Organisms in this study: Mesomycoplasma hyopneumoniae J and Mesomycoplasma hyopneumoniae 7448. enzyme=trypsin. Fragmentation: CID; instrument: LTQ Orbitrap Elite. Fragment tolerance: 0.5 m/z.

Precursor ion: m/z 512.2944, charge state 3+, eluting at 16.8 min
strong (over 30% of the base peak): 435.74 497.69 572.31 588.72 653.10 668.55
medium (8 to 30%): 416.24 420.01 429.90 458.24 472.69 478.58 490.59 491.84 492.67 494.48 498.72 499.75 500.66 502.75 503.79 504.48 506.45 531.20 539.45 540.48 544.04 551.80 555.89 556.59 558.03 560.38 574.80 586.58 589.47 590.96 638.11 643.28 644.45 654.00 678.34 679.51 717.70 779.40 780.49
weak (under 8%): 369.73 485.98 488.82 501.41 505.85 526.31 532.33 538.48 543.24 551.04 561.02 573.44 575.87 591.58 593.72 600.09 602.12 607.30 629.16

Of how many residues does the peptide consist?
13 residues.

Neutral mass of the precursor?
The neutral mass is 1533.861 Da, from (m/z − 1.00728) × 3.

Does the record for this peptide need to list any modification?
No, there is none to report.

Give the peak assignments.
416.24 = y3, 435.74 = y11^3, 458.24 = b4, 502.75 = b9^2, 506.45 = parent-18^3, 531.20 = y4, 532.33 = y4 isotope, 539.45 = y9^2, 560.38 = b10^2, 588.72 = y10^2, 643.28 = b6, 653.10 = y11^2, 678.34 = y5, 679.51 = y5 isotope, 717.70 = y12^2, 779.40 = y6, 780.49 = y6 isotope

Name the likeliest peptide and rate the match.
TEKVGKITFDQLR [99%]